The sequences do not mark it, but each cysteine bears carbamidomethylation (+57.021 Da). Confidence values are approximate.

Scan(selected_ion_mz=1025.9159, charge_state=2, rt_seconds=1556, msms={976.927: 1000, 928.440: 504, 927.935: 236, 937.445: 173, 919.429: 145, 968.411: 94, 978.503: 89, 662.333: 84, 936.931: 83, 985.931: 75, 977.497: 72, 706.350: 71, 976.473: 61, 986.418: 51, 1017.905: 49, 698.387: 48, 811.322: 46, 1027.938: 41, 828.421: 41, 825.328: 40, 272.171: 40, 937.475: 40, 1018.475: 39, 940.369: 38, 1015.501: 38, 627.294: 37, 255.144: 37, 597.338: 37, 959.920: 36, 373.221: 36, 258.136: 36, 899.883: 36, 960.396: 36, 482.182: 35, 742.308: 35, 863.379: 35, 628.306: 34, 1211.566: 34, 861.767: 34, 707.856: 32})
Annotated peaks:
272.171	y2
597.338	y5
698.387	y6
742.308	b5
255.144	y2-NH3
1211.566	y11-H3PO4
811.322	b6-H3PO4
940.369	b7-H3PO4
976.927	parent-H3PO4++
Call: RRFS(+79.97)DS(+79.97)EGEETVPEPR
Posterior probability: 90%
Molecular formula: C78H125N25O36P2; Calculated mass: 2049.8194 Da; Bond coverage: 4 of 15; Species: Homo sapiens; Measured neutral mass: 2049.817 Da; Order not fixed by the main ion series: R1-D5, S6-E10, V12-E14, P15-R16

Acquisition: The specimen is from Homo sapiens. Digest: trypsin. The instrument was autoflex.